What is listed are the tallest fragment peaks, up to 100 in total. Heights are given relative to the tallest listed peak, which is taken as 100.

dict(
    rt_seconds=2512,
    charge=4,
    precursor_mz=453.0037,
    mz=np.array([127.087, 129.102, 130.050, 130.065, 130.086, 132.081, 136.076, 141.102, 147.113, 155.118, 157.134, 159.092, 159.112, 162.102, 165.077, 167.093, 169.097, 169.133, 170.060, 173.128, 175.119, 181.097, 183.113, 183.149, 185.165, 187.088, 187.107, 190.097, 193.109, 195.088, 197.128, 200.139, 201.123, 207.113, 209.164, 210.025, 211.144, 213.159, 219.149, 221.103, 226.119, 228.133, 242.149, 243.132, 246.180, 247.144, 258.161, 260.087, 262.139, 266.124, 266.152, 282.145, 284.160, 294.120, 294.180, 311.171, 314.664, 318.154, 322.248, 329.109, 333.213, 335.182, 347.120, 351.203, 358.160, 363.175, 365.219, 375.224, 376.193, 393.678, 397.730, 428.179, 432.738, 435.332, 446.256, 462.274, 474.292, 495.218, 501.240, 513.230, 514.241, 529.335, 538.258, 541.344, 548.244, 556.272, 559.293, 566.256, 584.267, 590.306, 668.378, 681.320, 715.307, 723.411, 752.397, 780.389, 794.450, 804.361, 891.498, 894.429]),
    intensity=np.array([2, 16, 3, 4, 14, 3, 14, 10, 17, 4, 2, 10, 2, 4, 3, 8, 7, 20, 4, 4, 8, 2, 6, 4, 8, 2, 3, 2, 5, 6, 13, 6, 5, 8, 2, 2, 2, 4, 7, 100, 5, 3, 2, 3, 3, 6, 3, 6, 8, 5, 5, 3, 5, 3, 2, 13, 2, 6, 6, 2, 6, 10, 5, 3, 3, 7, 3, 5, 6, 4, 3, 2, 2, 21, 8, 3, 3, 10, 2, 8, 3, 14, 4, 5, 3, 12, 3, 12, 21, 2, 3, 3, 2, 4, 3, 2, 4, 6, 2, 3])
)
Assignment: LSSGDVFVIPAGHPVSVK
Certainty: high, 90%
Formula: C83H133N21O24 | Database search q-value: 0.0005 | Residues whose order the peaks leave open: L1-S2, S3-I9, G12-H13, P14-V15
Explained peaks:
- 129.102: y1-H2O
- 130.086: y1-NH3
- 147.113: y1
- 173.128: a2
- 183.113: b2-H2O
- 201.123: b2
- 246.180: y2
- 333.213: y3
- 397.730: y8++
- 446.256: y9++
- 529.335: y5
- 723.411: y7
- 794.450: y8
- 891.498: y9

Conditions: Digestion of the proteins employed trypsin. How were the ions fragmented? By HCD.